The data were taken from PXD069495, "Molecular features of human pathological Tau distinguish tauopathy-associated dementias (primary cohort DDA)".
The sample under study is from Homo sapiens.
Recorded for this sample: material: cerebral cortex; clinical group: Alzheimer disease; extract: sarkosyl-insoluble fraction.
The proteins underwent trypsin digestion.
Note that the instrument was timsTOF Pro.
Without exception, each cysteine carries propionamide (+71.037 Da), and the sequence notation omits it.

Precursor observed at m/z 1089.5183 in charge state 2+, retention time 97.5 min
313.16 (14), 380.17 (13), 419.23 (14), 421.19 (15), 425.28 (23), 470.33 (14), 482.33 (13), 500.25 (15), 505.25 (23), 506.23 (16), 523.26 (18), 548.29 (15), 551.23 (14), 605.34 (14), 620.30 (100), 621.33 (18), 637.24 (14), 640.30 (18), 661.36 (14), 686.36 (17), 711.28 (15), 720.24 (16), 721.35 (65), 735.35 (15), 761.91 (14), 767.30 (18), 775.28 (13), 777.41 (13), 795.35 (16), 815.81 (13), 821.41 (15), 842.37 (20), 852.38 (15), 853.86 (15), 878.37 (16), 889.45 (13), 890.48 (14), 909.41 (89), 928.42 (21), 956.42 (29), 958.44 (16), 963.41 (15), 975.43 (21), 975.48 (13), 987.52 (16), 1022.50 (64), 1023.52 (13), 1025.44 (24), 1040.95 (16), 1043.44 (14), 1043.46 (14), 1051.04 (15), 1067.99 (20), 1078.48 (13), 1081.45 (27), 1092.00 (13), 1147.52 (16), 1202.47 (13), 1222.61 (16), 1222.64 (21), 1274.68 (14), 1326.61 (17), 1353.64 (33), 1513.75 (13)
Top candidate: FINEASYMSILGMTPGFGDK (0.90)
Modifications: none | Molecular formula: C98H148N22O30S2 | Precursor mass error: +2.2 ppm | Intensity explained: 39% | Bonds covered: 8 of 19 | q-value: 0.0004 | Species: Homo sapiens | Neutral mass: 2177.022 Da
Interpreted peaks: y6 at 620.30 | y9 at 909.41 | y7 at 721.35 | y10 at 1022.50 | y13 at 1353.64 | b8 at 956.42 | b9-H2O at 1025.44 | y5-H2O at 505.25 | a8 at 928.42 | y5-NH3 at 506.23 | y12 at 1222.61 | y8 at 852.38 | b9 at 1043.44